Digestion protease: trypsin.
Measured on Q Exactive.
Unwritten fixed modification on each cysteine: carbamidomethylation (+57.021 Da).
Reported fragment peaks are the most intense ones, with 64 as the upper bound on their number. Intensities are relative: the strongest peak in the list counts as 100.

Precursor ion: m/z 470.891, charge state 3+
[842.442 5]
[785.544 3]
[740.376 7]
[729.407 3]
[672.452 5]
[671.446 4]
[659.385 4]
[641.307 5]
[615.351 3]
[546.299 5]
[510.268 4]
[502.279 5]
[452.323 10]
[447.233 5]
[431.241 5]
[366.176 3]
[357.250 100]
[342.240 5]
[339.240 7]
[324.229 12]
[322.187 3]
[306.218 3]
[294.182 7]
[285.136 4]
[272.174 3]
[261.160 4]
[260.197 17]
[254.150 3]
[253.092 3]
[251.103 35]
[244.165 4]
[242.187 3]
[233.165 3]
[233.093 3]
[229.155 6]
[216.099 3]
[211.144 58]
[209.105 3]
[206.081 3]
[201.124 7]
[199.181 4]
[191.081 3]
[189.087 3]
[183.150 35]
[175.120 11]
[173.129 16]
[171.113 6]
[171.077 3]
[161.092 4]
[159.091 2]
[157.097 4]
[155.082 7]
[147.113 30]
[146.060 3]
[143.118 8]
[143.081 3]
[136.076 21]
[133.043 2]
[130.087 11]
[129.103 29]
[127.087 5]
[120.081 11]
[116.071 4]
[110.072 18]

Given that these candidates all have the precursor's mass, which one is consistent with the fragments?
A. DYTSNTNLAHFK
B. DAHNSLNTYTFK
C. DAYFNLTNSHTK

DYTSNTNLAHFK, labeled A. Matches (b and y ions) = 5 for A, 2 for B and 1 for C.

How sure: near certain, 99%
Fragment matches: 147.11 (y1); 294.18 (y2); 431.24 (y3); 502.28 (y4); 729.41 (y6); 129.10 (y1-H2O); 130.09 (y1-NH3); 251.10 (a2); 322.19 (int(LAH)); 110.07 (H immonium); 120.08 (F immonium); 136.08 (Y immonium)